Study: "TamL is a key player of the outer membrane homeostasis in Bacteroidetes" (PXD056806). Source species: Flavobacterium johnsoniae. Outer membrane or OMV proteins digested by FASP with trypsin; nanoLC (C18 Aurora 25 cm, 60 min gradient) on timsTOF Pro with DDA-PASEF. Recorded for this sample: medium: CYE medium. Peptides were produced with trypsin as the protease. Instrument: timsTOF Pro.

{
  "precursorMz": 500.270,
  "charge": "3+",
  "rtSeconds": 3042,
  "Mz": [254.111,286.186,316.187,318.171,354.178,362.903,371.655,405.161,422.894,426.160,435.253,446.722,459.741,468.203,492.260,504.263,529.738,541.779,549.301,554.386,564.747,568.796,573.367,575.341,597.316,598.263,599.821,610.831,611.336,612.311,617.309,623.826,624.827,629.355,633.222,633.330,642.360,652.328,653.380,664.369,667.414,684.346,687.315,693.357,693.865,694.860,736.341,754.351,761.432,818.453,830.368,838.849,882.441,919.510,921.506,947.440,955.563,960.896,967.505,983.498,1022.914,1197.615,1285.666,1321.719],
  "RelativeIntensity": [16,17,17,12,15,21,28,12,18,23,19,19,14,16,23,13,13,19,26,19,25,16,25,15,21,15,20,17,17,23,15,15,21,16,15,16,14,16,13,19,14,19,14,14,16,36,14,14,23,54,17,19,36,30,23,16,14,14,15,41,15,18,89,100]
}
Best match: LTSTITGVEM(ox)FRK (very likely)
PTMs: oxidation on M10
Molecular formula: C65H111N17O21S
Calculated monoisotopic mass: 1497.7861 Da
Intensity explained: 19%
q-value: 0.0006
Species: Flavobacterium johnsoniae
Neutral mass: 1497.788 Da
Residues whose order the peaks leave open: T2-S3, T4-I5, G7-E9, M10-K13
Matched peaks:
y(2)-NH3 286.186
y(8)²⁺ 492.260
y(4) 597.316
y(12)-H2O²⁺ 684.346
y(12)²⁺ 693.357
y(6)-CH4SO 761.432
y(7)-CH4SO 818.453
y(7) 882.441
y(8) 983.498
y(10) 1197.615